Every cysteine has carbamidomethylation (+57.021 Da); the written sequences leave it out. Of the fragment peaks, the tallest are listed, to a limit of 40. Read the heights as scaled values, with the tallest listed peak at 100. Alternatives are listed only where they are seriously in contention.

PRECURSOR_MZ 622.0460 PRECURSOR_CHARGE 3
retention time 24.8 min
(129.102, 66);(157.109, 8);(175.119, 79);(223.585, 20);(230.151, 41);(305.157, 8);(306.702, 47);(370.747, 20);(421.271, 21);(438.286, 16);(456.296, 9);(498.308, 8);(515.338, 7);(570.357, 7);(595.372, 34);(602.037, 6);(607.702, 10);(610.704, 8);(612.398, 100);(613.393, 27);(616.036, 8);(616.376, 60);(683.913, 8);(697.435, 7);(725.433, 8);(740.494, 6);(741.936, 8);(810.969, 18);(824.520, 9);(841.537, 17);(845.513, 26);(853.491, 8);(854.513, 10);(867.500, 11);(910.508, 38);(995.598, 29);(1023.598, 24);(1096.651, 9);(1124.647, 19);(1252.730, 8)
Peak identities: 157.109 y(1)-H2O, 175.119 y(1), 230.151 int. TK, 306.702 y(5)^2, 370.747 y(6)^2, 421.271 y(7)^2, 438.286 int. PAIR, 498.308 b(4), 515.338 y(4), 570.357 y(10)^2, 595.372 y(5)-NH3, 612.398 y(5), 616.036 precursor-H2O^3, 616.376 precursor-NH3^3, 683.913 y(12)^2, 697.435 a(6), 725.433 b(6), 740.494 y(6), 810.969 y(14)-NH3^2, 824.520 y(7)-NH3, 841.537 y(7), 845.513 b(15)^2, 853.491 b(7), 867.500 y(15)-NH3^2, 910.508 b(8), 995.598 a(9), 1023.598 b(9), 1096.651 a(10), 1124.647 b(10), 1252.730 b(11)
Sequence: ILRDNIQGITKPAIRR
Confidence in the match: very strong
Mods: none | Calculated mass: 1863.1166 Da | Intensity explained: 80% | Backbone bonds with an ion: 9 of 15 | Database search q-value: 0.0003 | Protein: Histone H4 (BJF96_g1698, A0A2J8CDB3) | Residues the ladder does not order: I1-D4, N5-I6, A13-R15

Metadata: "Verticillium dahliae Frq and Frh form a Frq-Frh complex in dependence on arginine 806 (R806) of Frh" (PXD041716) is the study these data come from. Organism of origin: Verticillium dahliae JR2. Recorded for this sample: strain: JR2; material: mycelium; medium: simulated xylem medium (liquid); time: 2 days. Proteolysis was carried out with trypsin. These are HCD spectra acquired on Q Exactive HF.